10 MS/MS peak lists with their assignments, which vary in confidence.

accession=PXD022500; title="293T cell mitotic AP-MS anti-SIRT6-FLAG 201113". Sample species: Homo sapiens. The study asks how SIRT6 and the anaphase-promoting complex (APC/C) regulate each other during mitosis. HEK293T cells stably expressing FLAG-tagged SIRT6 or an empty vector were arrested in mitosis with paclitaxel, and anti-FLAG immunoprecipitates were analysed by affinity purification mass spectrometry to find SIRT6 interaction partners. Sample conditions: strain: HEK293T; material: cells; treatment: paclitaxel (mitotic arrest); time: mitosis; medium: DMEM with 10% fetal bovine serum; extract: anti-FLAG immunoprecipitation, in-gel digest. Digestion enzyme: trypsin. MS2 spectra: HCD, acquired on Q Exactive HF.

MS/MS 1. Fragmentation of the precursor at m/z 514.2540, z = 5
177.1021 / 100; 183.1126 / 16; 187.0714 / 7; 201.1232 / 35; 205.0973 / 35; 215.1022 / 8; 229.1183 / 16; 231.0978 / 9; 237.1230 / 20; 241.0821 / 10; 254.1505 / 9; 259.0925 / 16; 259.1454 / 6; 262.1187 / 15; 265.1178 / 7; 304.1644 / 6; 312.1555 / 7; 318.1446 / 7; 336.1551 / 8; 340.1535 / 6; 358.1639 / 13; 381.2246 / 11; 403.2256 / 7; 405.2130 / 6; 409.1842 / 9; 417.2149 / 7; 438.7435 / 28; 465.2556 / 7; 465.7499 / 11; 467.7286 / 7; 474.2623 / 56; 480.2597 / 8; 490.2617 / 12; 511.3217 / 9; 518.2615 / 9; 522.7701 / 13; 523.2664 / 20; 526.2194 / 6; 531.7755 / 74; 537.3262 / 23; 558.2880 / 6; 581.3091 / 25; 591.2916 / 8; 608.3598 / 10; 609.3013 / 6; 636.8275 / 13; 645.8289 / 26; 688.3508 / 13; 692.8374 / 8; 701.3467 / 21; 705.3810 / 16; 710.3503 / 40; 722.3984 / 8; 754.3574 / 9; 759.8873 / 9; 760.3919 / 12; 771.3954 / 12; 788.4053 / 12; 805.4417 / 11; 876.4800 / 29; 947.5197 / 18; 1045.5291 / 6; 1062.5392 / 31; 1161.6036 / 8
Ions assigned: 381.2246 is y3 +PHK, 537.3262 is y4 +R, 608.3598 is y5 +A, 722.3984 is y6 +N, 304.1644 is y7+++ +M(cam), 205.0973 is b2 +GF, 262.1187 is b3 +G, 409.1842 is b4 +F, 609.3013 is b6 +VT, 705.3810 is y6-NH3, 518.2615 is y9-NH3++, 591.2916 is b6-H2O, 754.3574 is b7-H2O, 177.1021 is a2, 581.3091 is a6, 318.1446 is internal TYA-H2O, 336.1551 is internal TYA, 358.1639 is internal VEE, 405.2130 is internal GFVT
Match: GFGFVTYATVEEVDAAM(cam)NARPHK
Chance of being right: 0.15
Next best: GFGFVTYATVEEVD(cam)AAMNARPHK [0.10]; GFGFVTYATVEE(cam)VDAAMNARPHK [0.10]; GFGFVTYATVE(cam)EVDAAMNARPHK [0.05]

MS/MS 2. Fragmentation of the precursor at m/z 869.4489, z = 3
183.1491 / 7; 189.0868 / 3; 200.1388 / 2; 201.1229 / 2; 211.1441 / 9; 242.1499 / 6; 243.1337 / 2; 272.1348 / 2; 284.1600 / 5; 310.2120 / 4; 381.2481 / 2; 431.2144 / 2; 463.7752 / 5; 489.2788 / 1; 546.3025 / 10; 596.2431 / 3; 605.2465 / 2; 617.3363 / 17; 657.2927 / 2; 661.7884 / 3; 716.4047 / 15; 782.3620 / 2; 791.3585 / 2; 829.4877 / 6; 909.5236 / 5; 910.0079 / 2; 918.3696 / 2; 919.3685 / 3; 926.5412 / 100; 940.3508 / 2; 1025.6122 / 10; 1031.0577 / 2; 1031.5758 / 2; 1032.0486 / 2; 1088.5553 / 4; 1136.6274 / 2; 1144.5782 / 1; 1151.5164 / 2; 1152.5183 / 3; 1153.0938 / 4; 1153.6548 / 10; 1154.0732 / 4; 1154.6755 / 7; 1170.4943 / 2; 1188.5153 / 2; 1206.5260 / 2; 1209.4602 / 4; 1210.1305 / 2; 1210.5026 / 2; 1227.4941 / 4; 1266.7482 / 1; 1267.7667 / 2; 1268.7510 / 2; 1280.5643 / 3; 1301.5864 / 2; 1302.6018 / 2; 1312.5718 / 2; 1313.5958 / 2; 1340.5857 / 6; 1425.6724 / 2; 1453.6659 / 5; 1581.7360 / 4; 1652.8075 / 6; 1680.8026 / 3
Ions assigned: 489.2788 is y4, 546.3025 is y5 +G, 617.3363 is y6 +A, 716.4047 is y7 +V, 829.4877 is y8 +L, 926.5412 is y9 +P, 463.7752 is y9++, 1025.6122 is y10 +V, 1266.7482 is y12 +LQ, 1031.0577 is y19++, 1088.5553 is y20++ +D, 1153.0938 is y21++ +E, 189.0868 is b2 +TS, 431.2144 is b4 +IE, 940.3508 is b8, 1227.4941 is b11 +LSS, 1340.5857 is b12 +L, 1453.6659 is b13 +L, 1581.7360 is b14 +Q, 1680.8026 is b15 +V, 272.1348 is y2-NH3, 909.5236 is y9-NH3, 1144.5782 is y21-NH3++, 284.1600 is b3-H2O, 1425.6724 is a13, 1652.8075 is a15, 183.1491 is internal PL-CO, 201.1229 is internal SI, 211.1441 is internal PL, 242.1499 is internal LQ, 243.1337 is internal IE, 310.2120 is internal VPL, 381.2481 is internal PLVA
Match: TSIEDQDELSSLLQVPLVAGTVNR and a sodium ion in place of a proton (+21.982 Da), position not fixed by the fragments
Chance of being right: 0.90
Next best: none

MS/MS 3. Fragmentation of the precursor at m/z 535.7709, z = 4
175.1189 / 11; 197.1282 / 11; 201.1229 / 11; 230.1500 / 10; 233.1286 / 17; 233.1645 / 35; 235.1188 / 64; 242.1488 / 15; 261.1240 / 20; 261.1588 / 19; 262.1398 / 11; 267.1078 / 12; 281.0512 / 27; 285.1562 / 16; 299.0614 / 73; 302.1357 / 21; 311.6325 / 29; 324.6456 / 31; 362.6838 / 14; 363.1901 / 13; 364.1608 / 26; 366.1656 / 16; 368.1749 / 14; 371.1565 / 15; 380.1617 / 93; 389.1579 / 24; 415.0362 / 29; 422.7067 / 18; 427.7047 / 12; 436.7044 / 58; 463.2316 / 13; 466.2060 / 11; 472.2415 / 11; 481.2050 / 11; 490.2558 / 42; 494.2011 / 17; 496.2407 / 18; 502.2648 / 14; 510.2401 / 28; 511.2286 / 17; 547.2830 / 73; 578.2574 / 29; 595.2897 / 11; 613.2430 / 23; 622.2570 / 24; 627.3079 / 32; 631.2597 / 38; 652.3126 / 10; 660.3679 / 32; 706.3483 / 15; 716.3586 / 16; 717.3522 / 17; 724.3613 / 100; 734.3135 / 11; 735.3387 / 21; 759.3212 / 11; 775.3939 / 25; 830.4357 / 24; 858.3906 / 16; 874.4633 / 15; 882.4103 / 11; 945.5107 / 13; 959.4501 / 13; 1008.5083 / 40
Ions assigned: 262.1398 is y2 +DK, 490.2558 is y4 +EV, 627.3079 is y5 +H, 724.3613 is y6 +P, 362.6838 is y6++, 1008.5083 is y9 +GNL, 235.1188 is b2 +HP, 494.2011 is b4 +D(cam)S, 631.2597 is b5 +H, 759.3212 is b6 +Q, 380.1617 is b6++, 436.7044 is b7++ +L, 510.2401 is b8++ +F, 595.2897 is b10++ +IG, 652.3126 is b11++ +N, 472.2415 is y4-H2O, 706.3483 is y6-H2O, 496.2407 is y9-NH3++, 389.1579 is b3-H2O, 613.2430 is b5-H2O, 371.1565 is b6-H2O++, 427.7047 is b7-H2O++, 466.2060 is a4, 233.1645 is internal LF-CO, 242.1488 is internal QL, 261.1588 is internal LF, 267.1078 is internal HE, 285.1562 is internal IGN, 364.1608 is internal PHE, 463.2316 is internal PHEV, 481.2050 is internal HEVD, 578.2574 is internal PHEVD, 622.2570 is internal PD(cam)SHQ, 735.3387 is internal PD(cam)SHQL
Match: HPD(cam)SHQLFIGNLPHEVDK
Chance of being right: 0.40
Next best: (cam)-HPDSHQLFIGNLPHEVDK [0.20]; HPDSH(cam)QLFIGNLPHEVDK [0.10]; H(cam)PDSHQLFIGNLPHEVDK [0.05]

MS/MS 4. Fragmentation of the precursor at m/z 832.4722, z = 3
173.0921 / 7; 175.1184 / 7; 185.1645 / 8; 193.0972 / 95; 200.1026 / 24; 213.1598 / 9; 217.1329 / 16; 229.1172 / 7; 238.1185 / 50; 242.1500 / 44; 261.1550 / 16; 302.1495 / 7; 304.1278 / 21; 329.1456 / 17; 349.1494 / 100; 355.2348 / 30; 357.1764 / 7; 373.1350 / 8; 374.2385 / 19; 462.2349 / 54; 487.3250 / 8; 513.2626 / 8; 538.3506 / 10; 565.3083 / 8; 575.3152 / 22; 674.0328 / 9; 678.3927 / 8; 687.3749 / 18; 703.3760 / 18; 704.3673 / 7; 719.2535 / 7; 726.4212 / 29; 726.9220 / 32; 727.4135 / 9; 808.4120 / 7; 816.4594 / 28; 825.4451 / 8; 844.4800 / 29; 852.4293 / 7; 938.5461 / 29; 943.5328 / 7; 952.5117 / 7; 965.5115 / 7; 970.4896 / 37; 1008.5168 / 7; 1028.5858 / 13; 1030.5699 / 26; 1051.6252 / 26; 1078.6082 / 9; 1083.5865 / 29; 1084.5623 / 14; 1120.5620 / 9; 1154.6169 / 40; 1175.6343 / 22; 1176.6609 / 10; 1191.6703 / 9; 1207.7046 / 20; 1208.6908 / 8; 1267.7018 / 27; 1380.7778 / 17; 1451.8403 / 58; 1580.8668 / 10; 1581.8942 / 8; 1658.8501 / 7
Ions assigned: 261.1550 is y2 +NK, 374.2385 is y3 +L, 487.3250 is y4 +I, 938.5461 is y8, 1051.6252 is y9 +I, 1207.7046 is y11 +GV, 1451.8403 is y13 +PF, 726.4212 is y13++, 1580.8668 is y14 +E, 349.1494 is b2 +(cam)-YQ, 462.2349 is b3 +L, 575.3152 is b4 +L, 703.3760 is b5 +Q, 816.4594 is b6 +L, 193.0972 is a1, 185.1645 is internal LV-CO, 213.1598 is internal LV, 229.1172 is internal VE, 242.1500 is internal QL, 302.1495 is internal PFG, 355.2348 is internal QLL, 726.9220 is y13++ isotope
Match: (cam)-YQLLQLVEPFGVISNHLILNK
Chance of being right: 0.75
Next best: none

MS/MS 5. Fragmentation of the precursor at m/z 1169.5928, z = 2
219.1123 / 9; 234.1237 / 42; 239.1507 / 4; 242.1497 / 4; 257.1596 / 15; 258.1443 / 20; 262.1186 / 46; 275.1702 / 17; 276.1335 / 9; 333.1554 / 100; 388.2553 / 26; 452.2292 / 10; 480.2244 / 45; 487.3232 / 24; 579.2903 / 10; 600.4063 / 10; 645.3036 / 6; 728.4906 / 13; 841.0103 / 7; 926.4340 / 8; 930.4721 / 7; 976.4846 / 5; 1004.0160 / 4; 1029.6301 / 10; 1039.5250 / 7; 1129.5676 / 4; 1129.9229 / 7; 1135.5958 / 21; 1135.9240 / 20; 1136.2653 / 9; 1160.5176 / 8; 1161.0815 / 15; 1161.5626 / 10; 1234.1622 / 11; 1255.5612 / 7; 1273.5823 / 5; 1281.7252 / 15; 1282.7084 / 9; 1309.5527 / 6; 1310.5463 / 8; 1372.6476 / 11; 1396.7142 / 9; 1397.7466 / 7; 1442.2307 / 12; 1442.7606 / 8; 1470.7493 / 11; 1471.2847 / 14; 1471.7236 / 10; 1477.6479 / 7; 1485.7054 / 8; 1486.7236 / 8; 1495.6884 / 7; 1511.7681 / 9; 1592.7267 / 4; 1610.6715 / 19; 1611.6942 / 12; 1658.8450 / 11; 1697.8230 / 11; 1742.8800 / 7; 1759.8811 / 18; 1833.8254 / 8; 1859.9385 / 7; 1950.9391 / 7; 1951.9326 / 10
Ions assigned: 275.1702 is y2 +QK, 388.2553 is y3 +I, 487.3232 is y4 +V, 600.4063 is y5 +I, 1029.6301 is y9, 1281.7252 is y11 +HD, 1511.7681 is y13 +DD, 1658.8450 is y14 +F, 1759.8811 is y15 +T, 262.1186 is b2 +(cam)-GF, 333.1554 is b3 +A, 480.2244 is b4 +F, 579.2903 is b5 +V, 1309.5527 is b11, 1610.6715 is b14 +SVD, 926.4340 is b16++ +KI, 1950.9391 is b17 +V, 257.1596 is y2-H2O, 258.1443 is y2-NH3, 1742.8800 is y15-NH3, 1477.6479 is b13-H2O, 1833.8254 is b16-H2O, 234.1237 is a2, 452.2292 is a4, 1161.0815 is precursor-NH3++, 219.1123 is internal FA, 242.1497 is internal IQ, 1310.5463 is b11 isotope, 1951.9326 is b17 isotope
Match: (cam)-GFAFVTFDDHDSVDKIVIQK
Chance of being right: 0.75
Next best: none

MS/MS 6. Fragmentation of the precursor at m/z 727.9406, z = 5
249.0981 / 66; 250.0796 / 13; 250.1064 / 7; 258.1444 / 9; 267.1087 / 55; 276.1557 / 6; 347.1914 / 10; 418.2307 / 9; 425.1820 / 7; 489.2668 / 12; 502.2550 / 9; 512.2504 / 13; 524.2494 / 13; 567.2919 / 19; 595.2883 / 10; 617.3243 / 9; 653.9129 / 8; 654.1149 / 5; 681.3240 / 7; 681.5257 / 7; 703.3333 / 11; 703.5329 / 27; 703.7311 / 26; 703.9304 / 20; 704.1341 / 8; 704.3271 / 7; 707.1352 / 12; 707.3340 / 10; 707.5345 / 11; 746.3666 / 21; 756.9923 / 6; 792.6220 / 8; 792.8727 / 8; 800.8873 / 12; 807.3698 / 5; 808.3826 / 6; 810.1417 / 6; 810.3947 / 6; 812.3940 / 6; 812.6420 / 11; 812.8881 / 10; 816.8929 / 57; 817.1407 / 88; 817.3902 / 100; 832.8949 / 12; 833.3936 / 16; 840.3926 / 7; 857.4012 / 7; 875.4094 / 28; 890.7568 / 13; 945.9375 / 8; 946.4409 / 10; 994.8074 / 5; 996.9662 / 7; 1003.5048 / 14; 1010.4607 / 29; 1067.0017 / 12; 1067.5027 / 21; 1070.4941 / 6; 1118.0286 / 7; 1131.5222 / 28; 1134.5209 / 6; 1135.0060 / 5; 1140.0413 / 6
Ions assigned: nothing assigned
Match: unknown

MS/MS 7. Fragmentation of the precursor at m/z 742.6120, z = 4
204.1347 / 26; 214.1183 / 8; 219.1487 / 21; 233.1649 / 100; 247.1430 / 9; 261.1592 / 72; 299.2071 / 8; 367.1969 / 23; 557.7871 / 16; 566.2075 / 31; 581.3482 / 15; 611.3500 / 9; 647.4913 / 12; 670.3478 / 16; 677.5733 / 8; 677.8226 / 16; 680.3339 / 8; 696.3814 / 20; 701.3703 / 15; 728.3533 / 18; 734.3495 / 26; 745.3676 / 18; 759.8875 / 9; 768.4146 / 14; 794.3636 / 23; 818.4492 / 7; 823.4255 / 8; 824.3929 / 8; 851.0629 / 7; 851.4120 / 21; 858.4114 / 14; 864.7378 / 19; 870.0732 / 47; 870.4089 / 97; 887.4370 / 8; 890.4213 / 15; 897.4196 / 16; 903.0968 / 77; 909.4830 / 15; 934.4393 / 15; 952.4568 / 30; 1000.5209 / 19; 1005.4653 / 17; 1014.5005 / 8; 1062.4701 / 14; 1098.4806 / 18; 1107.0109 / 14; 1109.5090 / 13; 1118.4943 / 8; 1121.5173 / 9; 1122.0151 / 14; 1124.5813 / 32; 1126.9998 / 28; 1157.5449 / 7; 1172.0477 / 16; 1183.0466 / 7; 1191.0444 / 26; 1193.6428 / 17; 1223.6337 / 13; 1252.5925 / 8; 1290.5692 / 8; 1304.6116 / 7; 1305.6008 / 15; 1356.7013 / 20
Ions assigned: 204.1347 is y2 +GK, 367.1969 is y3 +Y, 934.4393 is y7, 728.3533 is y11++, 1062.4701 is y16++, 1126.9998 is y17++ +E, 1191.0444 is y18++ +K, 794.3636 is y18+++, 851.0629 is y20+++ +GI, 1304.6116 is y21++ +G, 870.0732 is y21+++, 903.0968 is y22+++ +V, 677.5733 is y22++++, 261.1592 is b2 +IF, 233.1649 is a2, 214.1183 is internal VGG, 299.2071 is internal GIK, 677.8226 is y22++++ isotope, 870.4089 is y21+++ isotope
Match: IFVGGIKEDTEEH(cam)HLRDYFEQYGK
Chance of being right: 0.15
Next best: IFVGGIKED(cam)TEEHHLRDYFEQYGK [0.05]; IFVGGIKEDTE(cam)EHHLRDYFEQYGK [0.05]; IFVGGIKEDTEE(cam)HHLRDYFEQYGK [0.05]

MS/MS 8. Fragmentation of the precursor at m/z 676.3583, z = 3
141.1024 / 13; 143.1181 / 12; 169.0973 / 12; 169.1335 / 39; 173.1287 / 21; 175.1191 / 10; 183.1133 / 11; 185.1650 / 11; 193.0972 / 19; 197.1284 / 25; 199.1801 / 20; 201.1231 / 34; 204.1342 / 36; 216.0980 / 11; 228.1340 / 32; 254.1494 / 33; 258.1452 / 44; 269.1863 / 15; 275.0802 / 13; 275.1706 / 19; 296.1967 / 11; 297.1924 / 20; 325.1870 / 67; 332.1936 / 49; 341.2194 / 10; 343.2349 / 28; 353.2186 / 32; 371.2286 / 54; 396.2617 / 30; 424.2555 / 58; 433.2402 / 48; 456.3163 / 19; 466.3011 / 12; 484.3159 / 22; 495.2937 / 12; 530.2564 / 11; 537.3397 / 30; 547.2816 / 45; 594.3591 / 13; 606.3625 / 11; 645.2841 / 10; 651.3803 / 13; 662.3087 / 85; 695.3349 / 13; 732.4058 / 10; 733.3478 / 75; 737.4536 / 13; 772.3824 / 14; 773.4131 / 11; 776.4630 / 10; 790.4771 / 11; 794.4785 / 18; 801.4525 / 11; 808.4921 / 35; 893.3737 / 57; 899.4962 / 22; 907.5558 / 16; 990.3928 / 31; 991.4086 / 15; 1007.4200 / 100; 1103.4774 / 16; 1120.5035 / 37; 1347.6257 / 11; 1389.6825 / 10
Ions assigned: nothing assigned
Match: no peptide assigned

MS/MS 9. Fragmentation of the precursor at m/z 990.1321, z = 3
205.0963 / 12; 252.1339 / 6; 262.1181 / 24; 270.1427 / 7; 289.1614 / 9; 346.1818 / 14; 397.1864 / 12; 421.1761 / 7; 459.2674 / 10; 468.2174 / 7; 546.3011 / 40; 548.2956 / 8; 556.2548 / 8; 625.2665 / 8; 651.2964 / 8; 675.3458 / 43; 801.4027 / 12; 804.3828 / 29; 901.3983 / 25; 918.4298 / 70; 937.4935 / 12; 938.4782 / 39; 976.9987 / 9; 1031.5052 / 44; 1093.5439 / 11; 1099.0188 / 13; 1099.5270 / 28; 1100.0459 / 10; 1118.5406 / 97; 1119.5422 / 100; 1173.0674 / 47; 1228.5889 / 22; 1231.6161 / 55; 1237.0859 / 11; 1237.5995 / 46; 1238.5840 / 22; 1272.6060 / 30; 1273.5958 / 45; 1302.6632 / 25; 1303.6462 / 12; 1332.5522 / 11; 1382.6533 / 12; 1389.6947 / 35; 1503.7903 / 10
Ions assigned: 289.1614 is y2 +NR, 346.1818 is y3 +G, 459.2674 is y4 +L, 546.3011 is y5 +S, 675.3458 is y6 +E, 804.3828 is y7 +E, 918.4298 is y8 +N, 1031.5052 is y9 +L, 1118.5406 is y10 +S, 1231.6161 is y11 +L, 1302.6632 is y12 +A, 1389.6947 is y13 +S, 976.9987 is y18++, 1099.0188 is y20++ +ED, 1237.0859 is y22++ +EF, 1272.6060 is y23++ +A, 1382.6533 is y25++ +GY, 205.0963 is b2 +GF, 262.1181 is b3 +G, 625.2665 is b6 +YAE, 901.3983 is y8-NH3, 1228.5889 is y22-NH3++, 1099.5270 is y20++ isotope, 1119.5422 is y10 isotope
Match: GFGYAEFEDLDSLLSALSLNEESLGNR plus a sodium ion in place of a proton (+21.982 Da), site not determined
Chance of being right: 0.90
Next best: none

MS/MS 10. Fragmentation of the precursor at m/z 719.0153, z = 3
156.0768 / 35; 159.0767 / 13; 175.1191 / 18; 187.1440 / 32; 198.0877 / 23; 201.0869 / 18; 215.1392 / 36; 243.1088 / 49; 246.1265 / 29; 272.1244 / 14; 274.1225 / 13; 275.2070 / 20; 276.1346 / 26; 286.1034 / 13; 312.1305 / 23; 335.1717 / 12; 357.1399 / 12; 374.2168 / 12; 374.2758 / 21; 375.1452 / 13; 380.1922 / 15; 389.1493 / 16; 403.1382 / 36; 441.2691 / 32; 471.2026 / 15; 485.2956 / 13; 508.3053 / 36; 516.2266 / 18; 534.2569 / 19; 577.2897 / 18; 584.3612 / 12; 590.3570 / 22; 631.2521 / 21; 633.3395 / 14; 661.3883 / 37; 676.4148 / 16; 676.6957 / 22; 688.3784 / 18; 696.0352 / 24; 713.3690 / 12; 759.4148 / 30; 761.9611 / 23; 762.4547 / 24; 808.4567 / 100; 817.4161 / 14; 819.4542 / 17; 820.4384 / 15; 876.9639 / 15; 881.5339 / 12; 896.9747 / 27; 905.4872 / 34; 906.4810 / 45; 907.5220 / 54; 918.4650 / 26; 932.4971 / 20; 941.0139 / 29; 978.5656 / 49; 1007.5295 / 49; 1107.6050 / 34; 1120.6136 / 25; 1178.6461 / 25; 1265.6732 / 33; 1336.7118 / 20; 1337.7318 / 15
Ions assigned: 275.2070 is y2 +KK, 374.2758 is y3 +V, 590.3570 is y5 +SE, 661.3883 is y6 +A, 808.4567 is y7 +F, 907.5220 is y8 +V, 978.5656 is y9 +A, 1107.6050 is y10 +E, 1178.6461 is y11 +A, 1265.6732 is y12 +S, 633.3395 is y12++, 1336.7118 is y13 +A, 876.9639 is y17++, 243.1088 is b2 +(cam)-AN, 403.1382 is b3 +C(cam), 516.2266 is b4 +I, 631.2521 is b5 +D, 375.1452 is a3, 272.1244 is internal AEA, 389.1493 is internal C(cam)ID
Match: (cam)-ANC(cam)IDSTASAEAVFASEVKK
Chance of being right: 0.75
Next best: none